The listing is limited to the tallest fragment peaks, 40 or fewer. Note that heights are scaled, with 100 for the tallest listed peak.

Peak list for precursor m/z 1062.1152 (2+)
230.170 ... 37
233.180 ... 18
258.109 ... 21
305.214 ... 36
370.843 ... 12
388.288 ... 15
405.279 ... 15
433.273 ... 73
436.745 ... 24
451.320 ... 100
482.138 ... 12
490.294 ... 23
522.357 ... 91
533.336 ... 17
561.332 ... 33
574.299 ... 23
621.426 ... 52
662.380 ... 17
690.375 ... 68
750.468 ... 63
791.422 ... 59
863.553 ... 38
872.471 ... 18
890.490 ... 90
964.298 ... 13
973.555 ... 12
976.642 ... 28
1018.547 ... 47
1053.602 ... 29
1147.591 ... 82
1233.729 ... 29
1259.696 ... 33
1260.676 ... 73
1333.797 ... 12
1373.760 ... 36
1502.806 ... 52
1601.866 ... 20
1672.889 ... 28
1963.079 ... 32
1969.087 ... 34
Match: (tmtpro)-QGAETVQELLEVAK(tmtpro), 99%
Mass error: +1.3 ppm
Bonds covered: 13 of 13
Protein: Ectonucleoside triphosphate diphosphohydrolase 5 (Entpd5, Q9WUZ9)
Protein positions: 98-111
Observed mass: 2122.216 Da
Order taken from the database: none
Labelled peaks: 258.109 is int(QE), 305.214 is whole tag, 405.279 is a1, 433.273 is b1, 451.320 is y1, 490.294 is b2, 522.357 is y2, 533.336 is a3, 561.332 is b3, 621.426 is y3, 662.380 is a4, 690.375 is b4, 750.468 is y4, 791.422 is b5, 863.553 is y5, 890.490 is b6, 976.642 is y6, 1018.547 is b7, 1053.602 is parent-NH3^2, 1147.591 is b8, 1233.729 is y8, 1260.676 is b9, 1373.760 is b10, 1502.806 is b11, 1601.866 is b12

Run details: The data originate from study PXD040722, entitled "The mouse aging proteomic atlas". Sample from Mus musculus. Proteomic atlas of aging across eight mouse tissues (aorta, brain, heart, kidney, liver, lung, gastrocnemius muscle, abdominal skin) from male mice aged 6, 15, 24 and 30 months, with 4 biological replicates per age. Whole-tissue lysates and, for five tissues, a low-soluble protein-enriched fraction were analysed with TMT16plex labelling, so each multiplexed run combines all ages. Enzyme: trypsin. Measurements were performed with Orbitrap Fusion Lumos as the instrument.